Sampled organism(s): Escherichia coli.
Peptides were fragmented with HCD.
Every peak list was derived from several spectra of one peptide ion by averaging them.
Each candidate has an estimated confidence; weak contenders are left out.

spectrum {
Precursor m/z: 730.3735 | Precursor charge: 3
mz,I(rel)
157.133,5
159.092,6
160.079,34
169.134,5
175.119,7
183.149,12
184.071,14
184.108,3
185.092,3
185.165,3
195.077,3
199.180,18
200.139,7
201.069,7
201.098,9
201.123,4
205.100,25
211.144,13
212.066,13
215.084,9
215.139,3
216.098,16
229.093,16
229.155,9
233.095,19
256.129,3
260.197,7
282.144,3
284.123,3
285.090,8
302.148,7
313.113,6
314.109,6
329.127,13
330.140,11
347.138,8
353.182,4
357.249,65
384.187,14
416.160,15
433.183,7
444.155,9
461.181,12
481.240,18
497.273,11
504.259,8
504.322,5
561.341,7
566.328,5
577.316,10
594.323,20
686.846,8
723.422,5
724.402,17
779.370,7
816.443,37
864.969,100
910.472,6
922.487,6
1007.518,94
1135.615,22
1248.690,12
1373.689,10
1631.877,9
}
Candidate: MTNNPPSAQIKPGEYGFPIK (50%); alternatively MTNNPPSAQIKPGEYGFPLK (50%)
Fragment annotation for the first candidate:
864.969  y16²⁺
1007.518  y9
357.249  y3
816.443  y15²⁺
205.100  a2
1135.615  y10
594.323  int PPSAQI
233.095  b2
481.240  int PPSAQ
724.402  y6
216.098  int TN
229.093  int NN
384.187  int PSAQ
329.127  b3-H2O
211.144  int PI
461.181  b4
183.149  int PI-CO
1248.690  y11
330.140  int TNN
497.273  int PSAQI
1631.877  y15
215.084  b2-H2O
444.155  b4-NH3
201.098  int NN-CO
347.138  b3
504.259  y9²⁺
561.341  y5
433.183  a4
260.197  y2
302.148  int GFP
910.472  y8
504.322  y4
353.182  int PPSA
284.123  int PGE
256.129  int PSA
282.144  int PPS
185.092  int PS